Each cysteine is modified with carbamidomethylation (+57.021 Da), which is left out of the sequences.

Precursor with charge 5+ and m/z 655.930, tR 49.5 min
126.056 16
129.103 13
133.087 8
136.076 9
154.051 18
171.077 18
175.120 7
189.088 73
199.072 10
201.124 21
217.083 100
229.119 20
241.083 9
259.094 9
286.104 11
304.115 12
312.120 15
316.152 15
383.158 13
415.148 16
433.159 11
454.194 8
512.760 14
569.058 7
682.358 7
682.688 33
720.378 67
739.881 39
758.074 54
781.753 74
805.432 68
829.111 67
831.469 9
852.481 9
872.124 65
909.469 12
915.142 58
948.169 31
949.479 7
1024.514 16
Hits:
* SESEVEEAAAIIAQRPDNPREFFKQQER at M+1	fair
* SESEVEEAAAIIAQ(+0.98)RPDNPREFFKQQER	speculative
Deamidation and a 13C precursor both add about 1 Da.
Taxon: Homo sapiens | Precursor neutral mass: 3274.614 Da (M+1 peak)
Peak annotations, taking the likeliest candidate:
y1 175.120
a2 189.088
b2-H2O 199.072
int. EV-CO 201.124
b2 217.083
int. EV 229.119
int. EE-H2O 241.083
int. EE 259.094
b3-H2O 286.104
b3 304.115
int. SEV 316.152
b4-H2O 415.148
b4 433.159
y16+++ 682.688
y17+++ 720.378
y11++ 739.881
y18+++ 758.074
y19+++ 781.753
y20+++ 805.432
y21+++ 829.111
y22+++ 872.124
y23+++ 915.142
y24+++ 948.169

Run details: Sample from Homo sapiens. Proteolytic enzyme: trypsin. The fragments were produced by HCD.